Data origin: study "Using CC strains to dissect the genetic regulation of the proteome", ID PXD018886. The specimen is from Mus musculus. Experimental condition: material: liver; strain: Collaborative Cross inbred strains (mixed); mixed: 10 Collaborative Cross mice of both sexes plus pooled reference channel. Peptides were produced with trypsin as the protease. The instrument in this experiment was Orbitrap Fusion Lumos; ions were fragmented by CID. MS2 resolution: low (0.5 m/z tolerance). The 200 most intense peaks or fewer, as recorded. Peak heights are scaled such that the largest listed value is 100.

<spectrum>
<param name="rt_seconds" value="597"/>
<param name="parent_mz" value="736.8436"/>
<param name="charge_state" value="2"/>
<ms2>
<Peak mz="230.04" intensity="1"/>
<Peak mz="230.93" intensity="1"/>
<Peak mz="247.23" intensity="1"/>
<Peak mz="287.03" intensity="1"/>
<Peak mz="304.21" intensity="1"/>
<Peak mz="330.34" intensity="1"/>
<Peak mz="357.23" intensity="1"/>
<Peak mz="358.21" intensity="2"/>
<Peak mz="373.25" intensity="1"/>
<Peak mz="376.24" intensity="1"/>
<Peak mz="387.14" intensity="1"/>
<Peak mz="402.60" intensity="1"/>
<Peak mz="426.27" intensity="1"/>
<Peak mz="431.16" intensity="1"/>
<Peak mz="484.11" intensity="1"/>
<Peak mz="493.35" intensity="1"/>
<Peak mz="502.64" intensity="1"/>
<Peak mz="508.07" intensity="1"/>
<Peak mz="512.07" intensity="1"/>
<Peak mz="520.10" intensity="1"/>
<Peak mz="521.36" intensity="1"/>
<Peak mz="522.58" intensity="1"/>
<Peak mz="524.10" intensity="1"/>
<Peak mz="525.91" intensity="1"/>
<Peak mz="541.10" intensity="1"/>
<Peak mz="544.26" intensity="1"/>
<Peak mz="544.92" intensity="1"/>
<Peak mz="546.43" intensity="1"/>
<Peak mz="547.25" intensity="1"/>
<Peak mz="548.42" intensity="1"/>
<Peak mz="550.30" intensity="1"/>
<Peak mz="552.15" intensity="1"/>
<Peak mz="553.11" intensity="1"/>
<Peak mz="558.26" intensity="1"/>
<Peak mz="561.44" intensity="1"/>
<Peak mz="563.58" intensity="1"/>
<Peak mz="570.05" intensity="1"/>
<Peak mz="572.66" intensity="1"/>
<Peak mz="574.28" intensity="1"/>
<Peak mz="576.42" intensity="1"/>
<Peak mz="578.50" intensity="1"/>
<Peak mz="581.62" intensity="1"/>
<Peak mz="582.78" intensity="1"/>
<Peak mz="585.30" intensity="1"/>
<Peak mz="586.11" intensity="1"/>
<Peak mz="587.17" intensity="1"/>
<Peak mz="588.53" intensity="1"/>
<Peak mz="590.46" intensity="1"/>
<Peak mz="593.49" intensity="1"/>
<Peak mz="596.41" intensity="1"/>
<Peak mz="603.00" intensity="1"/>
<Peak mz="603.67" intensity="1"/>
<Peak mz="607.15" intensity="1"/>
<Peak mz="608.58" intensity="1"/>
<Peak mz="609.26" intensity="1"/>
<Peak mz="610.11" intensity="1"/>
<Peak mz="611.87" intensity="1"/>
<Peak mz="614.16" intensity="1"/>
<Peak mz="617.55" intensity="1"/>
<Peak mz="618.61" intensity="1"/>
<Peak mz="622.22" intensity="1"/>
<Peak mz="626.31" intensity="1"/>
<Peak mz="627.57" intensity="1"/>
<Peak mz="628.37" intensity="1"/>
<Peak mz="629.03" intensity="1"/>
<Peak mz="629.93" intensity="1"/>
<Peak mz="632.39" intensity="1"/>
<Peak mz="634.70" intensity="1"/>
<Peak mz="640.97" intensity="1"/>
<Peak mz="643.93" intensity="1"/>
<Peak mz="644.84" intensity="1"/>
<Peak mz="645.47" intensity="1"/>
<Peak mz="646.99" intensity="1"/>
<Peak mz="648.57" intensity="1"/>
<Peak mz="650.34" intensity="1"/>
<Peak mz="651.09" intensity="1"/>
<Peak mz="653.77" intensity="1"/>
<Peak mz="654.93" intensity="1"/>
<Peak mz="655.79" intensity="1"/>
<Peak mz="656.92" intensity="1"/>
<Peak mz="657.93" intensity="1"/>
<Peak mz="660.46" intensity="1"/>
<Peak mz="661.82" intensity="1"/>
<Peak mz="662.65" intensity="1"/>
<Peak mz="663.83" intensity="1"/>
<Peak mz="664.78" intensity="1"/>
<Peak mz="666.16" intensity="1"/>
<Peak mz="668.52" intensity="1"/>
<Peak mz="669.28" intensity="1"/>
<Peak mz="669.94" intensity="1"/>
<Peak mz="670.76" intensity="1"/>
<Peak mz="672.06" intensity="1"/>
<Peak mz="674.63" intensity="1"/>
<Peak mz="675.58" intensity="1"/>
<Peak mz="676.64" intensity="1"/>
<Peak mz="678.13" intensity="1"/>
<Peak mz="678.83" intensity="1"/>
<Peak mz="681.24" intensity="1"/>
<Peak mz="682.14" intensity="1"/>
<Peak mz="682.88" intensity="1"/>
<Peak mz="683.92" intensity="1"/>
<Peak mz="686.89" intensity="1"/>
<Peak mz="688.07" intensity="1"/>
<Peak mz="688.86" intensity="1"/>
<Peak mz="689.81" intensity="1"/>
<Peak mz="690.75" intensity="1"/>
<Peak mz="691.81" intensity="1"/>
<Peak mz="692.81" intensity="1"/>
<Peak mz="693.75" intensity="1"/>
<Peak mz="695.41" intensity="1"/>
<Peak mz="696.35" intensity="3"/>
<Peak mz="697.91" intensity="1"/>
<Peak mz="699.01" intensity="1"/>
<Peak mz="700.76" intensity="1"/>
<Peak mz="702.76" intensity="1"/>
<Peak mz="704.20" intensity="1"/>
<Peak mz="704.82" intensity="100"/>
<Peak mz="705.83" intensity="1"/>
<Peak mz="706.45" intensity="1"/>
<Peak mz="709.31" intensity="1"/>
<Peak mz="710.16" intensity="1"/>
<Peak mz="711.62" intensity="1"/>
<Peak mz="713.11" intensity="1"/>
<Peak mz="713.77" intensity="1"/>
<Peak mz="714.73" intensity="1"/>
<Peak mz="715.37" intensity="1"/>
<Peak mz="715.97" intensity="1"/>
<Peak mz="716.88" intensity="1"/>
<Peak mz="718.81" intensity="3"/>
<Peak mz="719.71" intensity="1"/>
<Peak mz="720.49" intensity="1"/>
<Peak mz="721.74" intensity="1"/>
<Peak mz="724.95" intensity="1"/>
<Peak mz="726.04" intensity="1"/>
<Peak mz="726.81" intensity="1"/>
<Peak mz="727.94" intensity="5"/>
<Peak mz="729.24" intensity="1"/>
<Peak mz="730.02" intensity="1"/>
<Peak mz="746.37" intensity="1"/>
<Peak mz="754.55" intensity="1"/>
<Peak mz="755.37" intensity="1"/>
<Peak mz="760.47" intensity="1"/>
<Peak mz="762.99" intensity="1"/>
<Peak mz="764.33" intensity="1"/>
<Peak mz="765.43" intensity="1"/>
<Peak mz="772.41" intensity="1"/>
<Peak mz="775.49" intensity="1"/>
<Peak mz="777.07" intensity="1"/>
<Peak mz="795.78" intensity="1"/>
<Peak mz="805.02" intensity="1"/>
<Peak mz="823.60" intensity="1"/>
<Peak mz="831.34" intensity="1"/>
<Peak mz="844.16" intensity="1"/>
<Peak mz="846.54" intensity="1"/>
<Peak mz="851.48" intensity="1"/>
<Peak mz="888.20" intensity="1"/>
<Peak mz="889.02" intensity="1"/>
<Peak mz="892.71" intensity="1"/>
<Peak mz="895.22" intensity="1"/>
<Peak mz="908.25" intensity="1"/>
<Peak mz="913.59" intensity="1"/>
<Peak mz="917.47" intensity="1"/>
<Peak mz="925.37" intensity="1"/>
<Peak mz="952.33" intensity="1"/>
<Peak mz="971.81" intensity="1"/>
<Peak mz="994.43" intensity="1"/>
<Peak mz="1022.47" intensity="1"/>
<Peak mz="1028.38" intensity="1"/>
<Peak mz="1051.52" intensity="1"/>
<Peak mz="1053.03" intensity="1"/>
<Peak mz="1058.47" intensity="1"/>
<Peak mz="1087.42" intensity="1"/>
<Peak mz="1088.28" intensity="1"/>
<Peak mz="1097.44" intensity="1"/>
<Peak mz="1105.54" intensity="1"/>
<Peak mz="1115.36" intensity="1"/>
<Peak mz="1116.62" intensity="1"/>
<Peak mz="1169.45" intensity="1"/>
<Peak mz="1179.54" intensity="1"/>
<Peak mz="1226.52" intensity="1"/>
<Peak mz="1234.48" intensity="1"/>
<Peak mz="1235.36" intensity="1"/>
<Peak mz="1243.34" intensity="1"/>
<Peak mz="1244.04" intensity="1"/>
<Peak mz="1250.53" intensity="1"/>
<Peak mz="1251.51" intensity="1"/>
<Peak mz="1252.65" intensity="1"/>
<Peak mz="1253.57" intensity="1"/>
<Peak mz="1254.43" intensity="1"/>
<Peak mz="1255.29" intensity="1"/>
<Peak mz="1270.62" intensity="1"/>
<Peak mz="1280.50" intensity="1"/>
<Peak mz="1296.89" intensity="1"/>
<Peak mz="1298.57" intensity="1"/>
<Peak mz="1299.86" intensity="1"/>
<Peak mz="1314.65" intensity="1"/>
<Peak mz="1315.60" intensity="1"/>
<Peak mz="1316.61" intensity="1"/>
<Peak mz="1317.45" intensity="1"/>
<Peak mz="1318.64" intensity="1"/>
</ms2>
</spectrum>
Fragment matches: 727.94: precursor-H2O++
Sequence: (+229.16)-QYGWSGNM(+15.99)ER
Estimated confidence: 90%
Mods: a TMT 6/10/11-plex tag on the N-terminus and oxidation on M8
Elemental formula: C60[13C]4H94N17[15N]O20S
Monoisotopic mass: 1471.6717 Da
Precursor mass error: +0.6 ppm
Bonds covered: 0 of 9
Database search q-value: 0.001
Protein match: Endoplasmin (Hsp90b1, P08113)
Species: Mus musculus
Precursor neutral mass: 1471.673 Da
Specificity: one end was not made by the enzyme
Order not shown by the fragments: Q1-R10